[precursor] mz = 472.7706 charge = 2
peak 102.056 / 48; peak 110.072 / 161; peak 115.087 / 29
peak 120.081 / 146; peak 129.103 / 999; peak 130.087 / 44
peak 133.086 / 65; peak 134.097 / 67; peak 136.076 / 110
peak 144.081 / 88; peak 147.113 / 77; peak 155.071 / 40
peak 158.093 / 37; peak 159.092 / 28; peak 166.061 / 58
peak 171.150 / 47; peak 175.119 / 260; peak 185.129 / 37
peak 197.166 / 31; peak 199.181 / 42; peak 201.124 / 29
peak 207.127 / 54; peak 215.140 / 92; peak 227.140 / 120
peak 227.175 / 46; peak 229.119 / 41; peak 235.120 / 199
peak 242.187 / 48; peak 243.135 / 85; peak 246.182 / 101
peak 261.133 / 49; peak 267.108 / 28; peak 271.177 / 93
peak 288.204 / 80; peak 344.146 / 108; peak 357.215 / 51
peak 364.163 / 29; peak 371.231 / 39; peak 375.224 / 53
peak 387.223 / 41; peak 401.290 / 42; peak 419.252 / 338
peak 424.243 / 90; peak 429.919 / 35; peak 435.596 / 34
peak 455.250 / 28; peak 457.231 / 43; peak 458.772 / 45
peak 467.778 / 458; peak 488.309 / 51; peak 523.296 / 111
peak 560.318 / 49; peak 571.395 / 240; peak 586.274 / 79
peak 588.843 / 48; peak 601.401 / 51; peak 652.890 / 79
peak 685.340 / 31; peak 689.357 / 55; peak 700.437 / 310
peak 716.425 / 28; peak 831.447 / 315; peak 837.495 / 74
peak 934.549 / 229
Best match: IN[+0.9840]DIIEVK
Confidence in the match: 0.90
Modified residues: deamidation on N2; Chemical formula: C42H73N9O15; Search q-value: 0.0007; Source protein: Unconventional myosin-Id (MYO1D, O94832); Position in protein: 359-366; Observed mass: 943.527 Da; Order taken from the database: none
Fragment matches: 147.113 [y1], 246.182 [y2], 375.224 [y3], 488.309 [y4], 716.425 [y6], 831.447 [y7], 229.119 [b2], 344.146 [b3], 457.231 [b4], 129.103 [y1-H2O], 130.087 [y1-NH3], 357.215 [y3-H2O], 201.124 [a2], 102.056 [immonium E]

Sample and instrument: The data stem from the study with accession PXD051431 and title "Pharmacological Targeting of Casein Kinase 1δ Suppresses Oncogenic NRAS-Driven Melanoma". Source organism: Homo sapiens. The study asks how oncogenic NRAS Q61 mutants are stabilised in melanoma and identifies CK1δ and the deubiquitinase USP46 as regulators. Tandem affinity purification coupled to mass spectrometry was used to find interactors of FLAG-S-tagged NRAS Q61R and USP46, compared with an empty vector control, in melanoma cells. Recorded for this sample: strain: SK-MEL-103; material: cells; treatment: bait: FLAG-S-NRAS Q61R; extract: tandem affinity purification (anti-FLAG then S-protein). Protease used: trypsin. The mass spectrometer used was Q Exactive, with HCD as the fragmentation method.